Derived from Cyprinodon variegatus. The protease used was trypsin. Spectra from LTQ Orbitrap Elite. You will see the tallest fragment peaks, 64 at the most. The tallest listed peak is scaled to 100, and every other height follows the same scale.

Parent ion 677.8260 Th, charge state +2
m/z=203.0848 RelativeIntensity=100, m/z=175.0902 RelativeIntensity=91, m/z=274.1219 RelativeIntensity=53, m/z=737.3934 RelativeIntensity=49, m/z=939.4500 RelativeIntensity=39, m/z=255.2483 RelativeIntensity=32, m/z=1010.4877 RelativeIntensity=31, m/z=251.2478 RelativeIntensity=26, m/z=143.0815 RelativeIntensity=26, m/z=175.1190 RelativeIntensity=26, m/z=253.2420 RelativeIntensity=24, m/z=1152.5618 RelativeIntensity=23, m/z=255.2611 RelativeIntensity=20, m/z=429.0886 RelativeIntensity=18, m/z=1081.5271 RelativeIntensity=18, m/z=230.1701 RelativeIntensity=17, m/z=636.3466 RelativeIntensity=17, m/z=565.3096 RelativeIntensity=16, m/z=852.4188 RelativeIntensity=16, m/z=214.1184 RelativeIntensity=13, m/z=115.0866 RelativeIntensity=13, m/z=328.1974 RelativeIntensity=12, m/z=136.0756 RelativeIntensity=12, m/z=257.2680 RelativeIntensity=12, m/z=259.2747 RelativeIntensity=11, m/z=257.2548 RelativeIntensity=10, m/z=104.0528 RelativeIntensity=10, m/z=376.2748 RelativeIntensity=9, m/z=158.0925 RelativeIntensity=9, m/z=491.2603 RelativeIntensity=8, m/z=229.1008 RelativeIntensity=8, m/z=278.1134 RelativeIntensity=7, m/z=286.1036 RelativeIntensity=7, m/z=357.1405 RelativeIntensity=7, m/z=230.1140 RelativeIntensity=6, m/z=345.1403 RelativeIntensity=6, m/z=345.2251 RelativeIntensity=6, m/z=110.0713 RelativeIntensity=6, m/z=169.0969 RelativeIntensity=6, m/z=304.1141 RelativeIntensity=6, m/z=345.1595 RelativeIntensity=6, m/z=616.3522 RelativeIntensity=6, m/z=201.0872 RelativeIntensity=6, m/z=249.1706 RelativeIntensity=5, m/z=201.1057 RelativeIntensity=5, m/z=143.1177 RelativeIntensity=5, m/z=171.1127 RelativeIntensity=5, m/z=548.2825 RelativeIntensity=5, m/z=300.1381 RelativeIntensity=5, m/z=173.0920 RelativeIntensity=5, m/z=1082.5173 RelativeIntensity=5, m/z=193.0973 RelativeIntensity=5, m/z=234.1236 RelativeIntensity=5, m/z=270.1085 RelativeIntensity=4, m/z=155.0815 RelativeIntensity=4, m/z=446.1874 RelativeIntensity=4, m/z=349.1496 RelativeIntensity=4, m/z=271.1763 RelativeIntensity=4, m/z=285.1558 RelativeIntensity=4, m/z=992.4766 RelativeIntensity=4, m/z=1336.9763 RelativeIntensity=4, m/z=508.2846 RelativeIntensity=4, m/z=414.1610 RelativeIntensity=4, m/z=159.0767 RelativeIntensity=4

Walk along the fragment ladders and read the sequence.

Precursor m/z = 677.8260, charge = 2+, neutral mass = 1353.637 Da.

y series, C-terminal end first, starting from the mass of water plus a proton (19.018):
y1 175.1190: +156.1012 = R
y3 345.2251: +170.1061 = a mass that would fit A + V, or G + L/I
y4 508.2846: +163.0595 = Y
y5 565.3096: +57.0250 = G
y6 636.3466: +71.0370 = A
y7 737.3934: +101.0468 = T
y8 852.4188: +115.0254 = D
y9 939.4500: +87.0312 = S
y10 1010.4877: +71.0377 = A
y11 1081.5271: +71.0394 = A
y12 1152.5618: +71.0347 = A
Last y ion to whole peptide (MH+): 202.08 = a mass that would fit A + M, or T + T

b ions in order from the N-terminus, measured from a proton (1.007):
b2 203.0848: +202.0775 = a mass that would fit A + M, or D + S, or T + T
b3 274.1219: +71.0371 = A
b4 345.1595: +71.0376 = A

Together the steps give <gap 202.0775>AAASDTAGY<gap 170.1061>R, with each open stretch written as its mass.

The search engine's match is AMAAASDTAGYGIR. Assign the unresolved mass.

202.0775: AM, 202.078 by calculation
170.1061: GI, 170.106 by calculation
The whole peptide comes to 1353.635 Da, against 1353.637 measured.

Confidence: very high
Identified fragments: 175.1190 y1, 345.2251 y3, 508.2846 y4, 565.3096 y5, 636.3466 y6, 737.3934 y7, 852.4188 y8, 939.4500 y9, 1010.4877 y10, 1081.5271 y11, 1152.5618 y12, 203.0848 b2, 274.1219 b3, 345.1595 b4, 158.0925 y1-NH3, 271.1763 y2-NH3, 328.1974 y3-NH3, 491.2603 y4-NH3, 548.2825 y5-NH3, 992.4766 y10-H2O, 175.0902 a2, 115.0866 internal-AA-CO, 143.0815 internal-AA, 143.1177 internal-GI-CO, 155.0815 internal-TA-H2O, 159.0767 internal-AS, 171.1127 internal-GI, 173.0920 internal-TA, 214.1184 internal-AAA, 230.1140 internal-AAS, 278.1134 internal-GYG, 286.1036 internal-SDT-H2O, 304.1141 internal-SDT, 345.1403 internal-AASD, 349.1496 internal-AGYG, 104.0528 immonium M, 136.0756 immonium Y